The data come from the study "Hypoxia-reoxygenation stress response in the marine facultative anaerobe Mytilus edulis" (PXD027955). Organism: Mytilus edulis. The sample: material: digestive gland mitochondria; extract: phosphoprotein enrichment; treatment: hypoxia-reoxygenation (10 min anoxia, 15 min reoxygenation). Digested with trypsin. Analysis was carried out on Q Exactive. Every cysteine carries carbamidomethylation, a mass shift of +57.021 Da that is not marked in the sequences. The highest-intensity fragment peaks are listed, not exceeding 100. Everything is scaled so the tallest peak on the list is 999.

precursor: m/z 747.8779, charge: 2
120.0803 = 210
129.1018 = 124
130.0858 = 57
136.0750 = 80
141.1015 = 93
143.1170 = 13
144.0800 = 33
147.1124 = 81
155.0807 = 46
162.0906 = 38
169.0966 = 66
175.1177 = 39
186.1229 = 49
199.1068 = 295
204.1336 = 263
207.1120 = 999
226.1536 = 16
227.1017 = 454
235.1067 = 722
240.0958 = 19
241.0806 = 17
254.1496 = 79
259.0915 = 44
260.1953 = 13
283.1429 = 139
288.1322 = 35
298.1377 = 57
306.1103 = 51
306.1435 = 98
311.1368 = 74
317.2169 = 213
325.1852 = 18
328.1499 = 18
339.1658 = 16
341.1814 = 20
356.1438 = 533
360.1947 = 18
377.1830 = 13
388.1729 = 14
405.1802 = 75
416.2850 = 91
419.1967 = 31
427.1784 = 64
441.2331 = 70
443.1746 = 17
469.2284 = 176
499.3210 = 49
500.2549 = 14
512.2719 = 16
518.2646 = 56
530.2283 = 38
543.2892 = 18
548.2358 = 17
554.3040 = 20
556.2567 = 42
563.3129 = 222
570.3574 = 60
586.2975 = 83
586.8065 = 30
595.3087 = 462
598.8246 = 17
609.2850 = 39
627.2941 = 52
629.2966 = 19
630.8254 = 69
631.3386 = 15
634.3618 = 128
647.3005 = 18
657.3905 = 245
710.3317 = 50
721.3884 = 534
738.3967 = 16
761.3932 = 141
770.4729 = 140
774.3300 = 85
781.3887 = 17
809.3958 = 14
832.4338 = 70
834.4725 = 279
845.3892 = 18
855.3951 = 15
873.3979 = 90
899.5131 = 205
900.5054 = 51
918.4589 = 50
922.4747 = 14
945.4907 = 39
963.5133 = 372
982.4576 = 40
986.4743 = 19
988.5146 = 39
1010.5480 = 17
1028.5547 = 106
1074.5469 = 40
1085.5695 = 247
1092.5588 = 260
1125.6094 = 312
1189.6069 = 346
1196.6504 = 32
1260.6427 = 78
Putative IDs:
* SFAPEEISAM(ox)VLGK | 0.99
PTMs: oxidation on M10
Elemental formula: C66H107N15O22S
Precursor error: -1.6 ppm
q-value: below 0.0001
Observed mass: 1493.741 Da
Residues the ladder does not order: S1-F2, A9-M10
Peak identities: y1 = 147.11 | y2 = 204.13 | y3 = 317.22 | y4 = 416.29 | y6 = 634.36 | y7 = 721.39 | y8 = 834.47 | y9 = 963.51 | y10 = 1092.56 | y11 = 1189.61 | y11^2+ = 595.31 | y12 = 1260.64 | y12^2+ = 630.83 | b2 = 235.11 | b3 = 306.14 | y1-H2O = 129.10 | y1-NH3 = 130.09 | y2-H2O = 186.12 | y5-CH4SO = 499.32 | y6-CH4SO = 570.36 | y7-CH4SO = 657.39 | y8-CH4SO = 770.47 | y9-CH4SO = 899.51 | y10-CH4SO = 1028.55 | y10-H2O = 1074.55 | y11-CH4SO = 1125.61 | y11-CH4SO^2+ = 563.31 | y11-H2O^2+ = 586.30 | y12-CH4SO = 1196.65 | y12-CH4SO^2+ = 598.82 | b3-H2O = 288.13 | a2 = 207.11 | int(AP-CO) = 141.10 | int(AP) = 169.10 | int(PE-CO) = 199.11 | int(PE) = 227.10 | int(EE-H2O) = 241.08 | int(EE) = 259.09 | int(APE) = 298.14 | int(SAM(ox)) = 306.11 | int(PEE) = 356.14 | int(M(ox)VL) = 360.19 | int(SAM(ox)V) = 405.18 | int(ISAM(ox)) = 419.20 | int(APEE) = 427.18 | int(PEEI) = 469.23 | int(PEEIS) = 556.26 | int(PEEISA) = 627.29 | imm. F = 120.08